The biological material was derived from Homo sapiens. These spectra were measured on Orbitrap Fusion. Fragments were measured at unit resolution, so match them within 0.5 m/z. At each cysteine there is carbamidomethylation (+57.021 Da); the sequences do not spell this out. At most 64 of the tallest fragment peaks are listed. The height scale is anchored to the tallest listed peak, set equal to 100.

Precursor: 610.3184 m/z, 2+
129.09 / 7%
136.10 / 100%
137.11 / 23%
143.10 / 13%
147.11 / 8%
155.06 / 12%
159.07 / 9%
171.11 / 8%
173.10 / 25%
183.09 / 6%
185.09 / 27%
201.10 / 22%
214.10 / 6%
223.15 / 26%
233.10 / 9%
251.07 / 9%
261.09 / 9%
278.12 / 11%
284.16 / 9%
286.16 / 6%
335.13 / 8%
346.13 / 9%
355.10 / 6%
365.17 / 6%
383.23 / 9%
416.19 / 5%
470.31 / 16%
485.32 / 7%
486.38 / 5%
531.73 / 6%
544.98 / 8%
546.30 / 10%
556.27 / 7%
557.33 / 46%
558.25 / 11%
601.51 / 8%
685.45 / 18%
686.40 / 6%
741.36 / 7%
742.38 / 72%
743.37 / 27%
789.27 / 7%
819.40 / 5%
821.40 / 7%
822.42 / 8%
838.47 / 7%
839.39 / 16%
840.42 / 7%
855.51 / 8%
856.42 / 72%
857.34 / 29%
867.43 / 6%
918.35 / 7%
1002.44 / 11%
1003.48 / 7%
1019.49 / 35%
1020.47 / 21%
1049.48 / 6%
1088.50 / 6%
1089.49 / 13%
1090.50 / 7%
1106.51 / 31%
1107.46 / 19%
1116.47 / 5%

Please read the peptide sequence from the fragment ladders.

Precursor neutral mass is 1218.622 Da (m/z 610.3184, charge state 2+).

y ions read from the C-terminal end; the starting point is water plus a proton (19.018):
y? 185.09: +166.07 = an open gap
y? 284.16: +99.07 = V
y? 383.23: +99.07 = V
y? 470.31: +87.08 = S
y? 557.33: +87.02 = S
y? 685.45: +128.12 = K/Q
y? 742.38: +56.93 = G
y? 856.42: +114.04 = N
y? 1019.49: +163.07 = Y
y? 1106.51: +87.02 = S
From the final y ion to the whole peptide (MH+): 113.12 = L/I

These steps get as far as LSYNG(K/Q)SSVV[166.07 Da], leaving the gaps open. Mass does not tell L from I, so L stands for either.

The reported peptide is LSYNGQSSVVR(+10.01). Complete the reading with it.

The gap of 166.07 is R(+10.01), calculated 166.109.
Calculated mass 1218.623 Da; observed 1218.622 Da.

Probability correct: 99%
Explained peaks:
136.10 → imm(Y)
742.38 → y7
856.42 → y8
557.33 → y5
1019.49 → y9
1106.51 → y10
857.34 → y8 iso1
185.09 → y1
743.37 → y7 iso1
173.10 → a2
201.10 → b2
1020.47 → y9 iso1
1107.46 → y10 iso1
685.45 → y6
839.39 → y8-17
470.31 → y4
1089.49 → y10-17
558.25 → y5 iso1
1002.44 → y9-17
284.16 → y2
383.23 → y3
346.13 → b3-18
601.51 → parent-18^2
838.47 → y8-18
840.42 → y8-17 iso1
1090.50 → y10-17 iso1
1003.48 → y9-17 iso1
918.35 → b9-18
686.40 → y6 iso1
183.09 → b2-18
1088.50 → y10-18
365.17 → y3-18
819.40 → b8-18